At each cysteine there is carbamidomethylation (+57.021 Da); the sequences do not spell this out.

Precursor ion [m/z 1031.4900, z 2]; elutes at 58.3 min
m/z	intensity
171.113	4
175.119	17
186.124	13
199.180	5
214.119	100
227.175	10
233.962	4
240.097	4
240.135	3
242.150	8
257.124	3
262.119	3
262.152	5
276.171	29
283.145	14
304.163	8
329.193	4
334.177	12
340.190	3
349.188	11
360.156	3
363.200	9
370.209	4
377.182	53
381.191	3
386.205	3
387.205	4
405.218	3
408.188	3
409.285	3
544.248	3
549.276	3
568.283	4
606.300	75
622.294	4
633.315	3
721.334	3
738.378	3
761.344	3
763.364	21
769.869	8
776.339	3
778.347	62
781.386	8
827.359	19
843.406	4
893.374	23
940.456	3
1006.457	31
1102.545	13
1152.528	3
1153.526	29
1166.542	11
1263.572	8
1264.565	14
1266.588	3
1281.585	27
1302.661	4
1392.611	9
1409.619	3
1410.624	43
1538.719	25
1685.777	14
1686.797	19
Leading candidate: [Carbamyl]-AVYFKEQFLDGDGWTSR - 0.99
Modified residues: carbamylation on the N-terminus
Protein match: Calreticulin (CALR, P27797)
Location: 20-36
Stretches of unproven order: A1-V2
Peak assignments:
175.119 y1
186.124 a2
214.119 b2
262.152 y2
276.171 internal FK
349.188 a3
363.200 y3
377.182 b3
386.205 internal KEQ
549.276 y4
606.300 y5
721.334 y6
761.344 y13-17^2+
769.869 y13^2+
778.347 y7
781.386 b6
843.406 y14^2+
893.374 y8
1006.457 y9
1153.526 y10
1263.572 y11-18
1264.565 y11-17
1281.585 y11
1392.611 y12-18
1410.624 y12
1538.719 y13
1685.777 y14

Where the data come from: The material is from Homo sapiens. Experimental condition: material: lung tissue; clinical group: lung squamous cell carcinoma tumor; method: label-free LC-MS/MS, Q Exactive, basic reversed-phase fractionation; fraction: bRPLC fraction 02. Ion dissociation was performed by HCD.